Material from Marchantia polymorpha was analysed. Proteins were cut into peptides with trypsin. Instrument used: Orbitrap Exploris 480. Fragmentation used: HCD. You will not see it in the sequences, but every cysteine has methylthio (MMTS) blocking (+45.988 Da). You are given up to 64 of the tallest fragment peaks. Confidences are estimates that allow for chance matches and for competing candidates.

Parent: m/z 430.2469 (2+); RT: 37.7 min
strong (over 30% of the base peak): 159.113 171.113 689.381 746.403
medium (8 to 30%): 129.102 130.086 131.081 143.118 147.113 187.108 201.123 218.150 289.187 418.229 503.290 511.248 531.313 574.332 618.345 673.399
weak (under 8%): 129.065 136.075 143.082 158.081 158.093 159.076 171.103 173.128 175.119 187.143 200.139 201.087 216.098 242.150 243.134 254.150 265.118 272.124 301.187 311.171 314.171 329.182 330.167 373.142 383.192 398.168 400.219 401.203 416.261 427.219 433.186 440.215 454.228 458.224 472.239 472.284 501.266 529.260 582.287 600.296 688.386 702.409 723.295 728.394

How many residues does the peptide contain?
A total of 9 residues.

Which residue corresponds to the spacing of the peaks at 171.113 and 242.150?
Observed difference: 71.037. Matching residue: alanine (A). Residue mass: 71.037.

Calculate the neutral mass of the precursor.
858.479 Da, from (m/z − 1.00728) × 2.

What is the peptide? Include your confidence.
LGASLEAAK
Chance of being right: 99%
Could also be: n/a

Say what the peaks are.
- 129.065: int. GA
- 129.102: y1-18
- 130.086: y1-17
- 131.081: int. AS-28
- 143.082: int. AA
- 143.118: a2
- 147.113: y1
- 159.076: int. AS
- 171.113: b2
- 200.139: y2-18
- 201.087: int. EA
- 201.123: y2-17
- 216.098: int. GAS
- 218.150: y2
- 242.150: b3
- 243.134: int. LE
- 272.124: int. EAA
- 289.187: y3
- 301.187: a4
- 311.171: b4-18
- 314.171: int. LEA
- 329.182: b4
- 330.167: int. SLE
- 400.219: y4-18
- 401.203: y4-17
- 418.229: y4
- 531.313: y5
- 618.345: y6
- 689.381: y7
- 728.394: y8-18
- 746.403: y8

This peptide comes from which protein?
GRIP domain-containing protein (AXG93_2079s1100, A0A176VTI5), residues 715 to 723 (other genes whose proteins hold it: 1).

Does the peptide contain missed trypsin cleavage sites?
None.

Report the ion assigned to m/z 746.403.
m/z 746.403: y8, the last 8 residues (GASLEAAK), charge 1+.